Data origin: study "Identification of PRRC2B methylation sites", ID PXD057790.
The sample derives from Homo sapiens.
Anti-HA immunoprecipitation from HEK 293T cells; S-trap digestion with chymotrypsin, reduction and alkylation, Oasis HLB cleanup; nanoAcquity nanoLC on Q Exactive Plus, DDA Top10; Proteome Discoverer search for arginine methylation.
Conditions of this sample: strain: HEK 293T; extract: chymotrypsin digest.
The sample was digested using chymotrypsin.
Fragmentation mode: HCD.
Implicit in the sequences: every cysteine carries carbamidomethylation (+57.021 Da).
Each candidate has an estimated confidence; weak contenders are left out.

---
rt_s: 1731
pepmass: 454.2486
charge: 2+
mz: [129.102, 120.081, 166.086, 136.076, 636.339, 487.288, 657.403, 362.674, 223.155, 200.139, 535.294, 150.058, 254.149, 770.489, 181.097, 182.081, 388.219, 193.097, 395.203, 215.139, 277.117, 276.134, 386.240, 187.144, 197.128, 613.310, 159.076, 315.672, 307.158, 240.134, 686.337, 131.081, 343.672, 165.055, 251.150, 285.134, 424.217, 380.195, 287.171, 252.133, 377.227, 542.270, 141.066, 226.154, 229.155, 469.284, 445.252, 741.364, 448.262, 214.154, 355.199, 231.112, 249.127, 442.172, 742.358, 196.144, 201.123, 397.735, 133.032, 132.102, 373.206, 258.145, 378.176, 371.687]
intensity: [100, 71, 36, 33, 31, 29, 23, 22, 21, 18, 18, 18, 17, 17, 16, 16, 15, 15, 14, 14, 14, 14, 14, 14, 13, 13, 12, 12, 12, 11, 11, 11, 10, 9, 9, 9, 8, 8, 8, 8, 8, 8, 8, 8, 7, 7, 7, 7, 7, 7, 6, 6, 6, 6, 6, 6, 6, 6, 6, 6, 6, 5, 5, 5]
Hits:
1) GTITSAKVM | 99%
Modifications: none | Calculated mass: 906.4845 Da | Precursor mass error: -2.0 ppm | Share of listed intensity explained: 17% | Bonds covered: 7 of 8 | Cleavage: one end was not made by the enzyme
Peaks accounted for: a2 (131.081) | b2-H2O (141.066) | y1 (150.058) | b2 (159.076) | y2 (249.127) | b3-H2O (254.149) | b4-H2O (355.199) | b4 (373.206) | y3 (377.227) | parent-H2O++ (445.252) | y4 (448.262) | y5 (535.294) | y6 (636.339)